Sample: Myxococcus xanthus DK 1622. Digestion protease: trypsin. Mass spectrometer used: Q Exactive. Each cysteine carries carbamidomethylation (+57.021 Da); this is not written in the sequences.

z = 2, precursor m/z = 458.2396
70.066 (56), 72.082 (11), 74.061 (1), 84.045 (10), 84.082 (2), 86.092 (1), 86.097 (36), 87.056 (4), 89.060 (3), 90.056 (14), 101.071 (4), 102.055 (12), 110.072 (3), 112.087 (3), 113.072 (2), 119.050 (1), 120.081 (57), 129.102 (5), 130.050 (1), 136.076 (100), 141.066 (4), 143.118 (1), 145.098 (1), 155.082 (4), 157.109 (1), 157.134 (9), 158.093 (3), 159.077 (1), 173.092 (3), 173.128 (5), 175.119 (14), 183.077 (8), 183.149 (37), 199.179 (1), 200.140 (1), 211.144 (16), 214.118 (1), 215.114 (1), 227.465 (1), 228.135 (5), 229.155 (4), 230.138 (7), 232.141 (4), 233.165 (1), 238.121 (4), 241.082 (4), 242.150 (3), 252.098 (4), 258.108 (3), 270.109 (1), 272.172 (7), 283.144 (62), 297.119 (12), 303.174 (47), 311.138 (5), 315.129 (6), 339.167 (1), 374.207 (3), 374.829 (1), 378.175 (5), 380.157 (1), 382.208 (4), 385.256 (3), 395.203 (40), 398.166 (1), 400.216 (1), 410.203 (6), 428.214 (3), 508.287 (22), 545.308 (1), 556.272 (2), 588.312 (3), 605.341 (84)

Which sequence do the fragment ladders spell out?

The precursor is at m/z 458.2396, its charge is 2+, and its neutral mass is 914.465 Da.

Take water plus a proton (19.018) as the start and read the y series from the C-terminus:
y1 175.119: +156.101 = R
y2 232.141: +57.022 = G
y3 395.203: +163.062 = Y
y4 508.287: +113.084 = L/I
y5 605.341: +97.054 = P
Last y ion to whole peptide (MH+): 310.13 = maybe F + Y; order not shown

These steps get as far as [310.13]PLYGR, leaving the gaps open. L is written for L/I.

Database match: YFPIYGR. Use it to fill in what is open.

310.13: YF, 310.132 by calculation
The whole peptide comes to 914.465 Da, against 914.465 measured.

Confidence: very high, 99%
Matched peaks: [(175.119, "y(1)"), (232.141, "y(2)"), (395.203, "y(3)"), (508.287, "y(4)"), (605.341, "y(5)"), (303.174, "y(5)(2+)"), (311.138, "b(2)"), (157.109, "y(1)-H2O"), (158.093, "y(1)-NH3"), (215.114, "y(2)-NH3"), (378.175, "y(3)-NH3"), (588.312, "y(5)-NH3"), (283.144, "a(2)"), (183.149, "internal PI-CO"), (211.144, "internal PI"), (374.207, "internal PIY"), (70.066, "imm(P)"), (86.097, "imm(L/I)"), (112.087, "imm(R-NH3)"), (120.081, "imm(F)"), (136.076, "imm(Y)")]